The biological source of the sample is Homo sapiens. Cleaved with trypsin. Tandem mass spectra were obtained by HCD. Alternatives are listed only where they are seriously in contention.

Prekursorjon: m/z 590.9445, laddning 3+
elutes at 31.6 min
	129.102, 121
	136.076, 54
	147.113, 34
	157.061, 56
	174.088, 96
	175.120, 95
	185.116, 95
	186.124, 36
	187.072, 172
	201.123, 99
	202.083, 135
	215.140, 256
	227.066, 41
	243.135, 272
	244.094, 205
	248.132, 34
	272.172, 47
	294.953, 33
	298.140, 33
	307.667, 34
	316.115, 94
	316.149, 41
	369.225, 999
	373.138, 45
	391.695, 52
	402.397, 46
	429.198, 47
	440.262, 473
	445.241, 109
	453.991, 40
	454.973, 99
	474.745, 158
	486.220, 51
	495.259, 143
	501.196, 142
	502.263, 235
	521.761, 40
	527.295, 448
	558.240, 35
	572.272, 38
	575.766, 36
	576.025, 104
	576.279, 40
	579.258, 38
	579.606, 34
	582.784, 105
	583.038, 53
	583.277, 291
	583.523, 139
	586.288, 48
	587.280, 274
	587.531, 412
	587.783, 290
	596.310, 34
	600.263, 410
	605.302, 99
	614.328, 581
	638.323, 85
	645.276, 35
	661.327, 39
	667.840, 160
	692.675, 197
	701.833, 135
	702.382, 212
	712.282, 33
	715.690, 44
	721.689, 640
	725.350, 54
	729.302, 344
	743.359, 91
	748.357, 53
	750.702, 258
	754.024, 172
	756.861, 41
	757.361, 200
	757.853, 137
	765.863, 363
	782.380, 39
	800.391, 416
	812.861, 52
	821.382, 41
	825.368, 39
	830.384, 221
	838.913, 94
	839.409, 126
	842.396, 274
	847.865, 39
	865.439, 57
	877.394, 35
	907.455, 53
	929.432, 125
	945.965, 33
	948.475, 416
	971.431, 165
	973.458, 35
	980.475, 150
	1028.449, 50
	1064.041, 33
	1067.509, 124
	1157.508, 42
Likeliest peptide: DQEQVELEGESSAPPR
Probability correct: 0.99
Runners-up: nothing close
PTMs: none
Formula: C72H115N21O31
Calculated mass: 1769.8068 Da
Precursor mass error: +2.8 ppm
Protein match: DET1- and DDB1-associated protein 1 (DDA1, Q9BW61)
Protein positions: 73-88
Taxon: Homo sapiens
Measured neutral mass: 1769.812 Da
Stretches of unproven order: D1-Q2
Fragment matches:
175.12,y1
272.17,y2
369.23,y3
185.12,y3 2+
440.26,y4
527.30,y5
614.33,y6
307.67,y6 2+
743.36,y7
800.39,y8
929.43,y9
521.76,y10 2+
586.29,y11 2+
244.09,b2
373.14,b3
501.20,b4
600.26,b5
729.30,b6
842.40,b7
971.43,b8
1028.45,b9
1157.51,b10
596.31,y6-H2O
725.35,y7-H2O
782.38,y8-H2O
391.70,y8-H2O 2+
227.07,b2-NH3
712.28,b6-NH3
825.37,b7-NH3
572.27,a5
316.12,int. EGE
429.20,int. ELEG
486.22,int. EQVE